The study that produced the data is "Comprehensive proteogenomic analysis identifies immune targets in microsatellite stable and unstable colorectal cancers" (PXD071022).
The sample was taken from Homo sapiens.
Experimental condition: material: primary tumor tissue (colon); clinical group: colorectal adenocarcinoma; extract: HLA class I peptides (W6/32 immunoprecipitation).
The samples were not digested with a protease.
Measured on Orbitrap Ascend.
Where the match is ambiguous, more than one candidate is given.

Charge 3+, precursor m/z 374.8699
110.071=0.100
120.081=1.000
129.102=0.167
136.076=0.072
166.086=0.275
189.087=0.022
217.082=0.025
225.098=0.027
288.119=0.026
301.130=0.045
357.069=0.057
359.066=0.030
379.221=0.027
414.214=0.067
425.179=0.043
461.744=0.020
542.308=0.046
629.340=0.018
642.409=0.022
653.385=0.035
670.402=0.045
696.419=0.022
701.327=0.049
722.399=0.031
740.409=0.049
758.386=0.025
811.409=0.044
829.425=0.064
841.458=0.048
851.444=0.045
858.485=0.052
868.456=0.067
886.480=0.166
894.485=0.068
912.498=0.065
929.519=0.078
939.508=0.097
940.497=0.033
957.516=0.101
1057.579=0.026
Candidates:
* KKLYHSEAF (prob. 99%)
Mods: none
Formula: C53H79N13O14
Theoretical neutral mass: 1121.5869 Da
Explained intensity: 78%
Protein: Alpha-1-antitrypsin (SERPINA1, P01009)
Residues: 159-167
Residues whose order the peaks leave open: L3-H5
Fragment annotation: 110.071 Imm-H, 120.081 Imm-F, 129.102 b2^2, 136.076 Imm-Y, 166.086 y1, 189.087 internal SE-28, 217.082 internal SE, 225.098 internal HS, 288.119 internal SEA, 301.130 internal YH, 379.221 b6^2, 414.214 internal LYH, 425.179 internal HSEA, 542.308 internal KLYH, 642.409 a5, 670.402 b5, 740.409 b6-17, 858.485 a7, 886.480 b7, 929.519 a8, 939.508 b8-18, 940.497 b8-17, 957.516 b8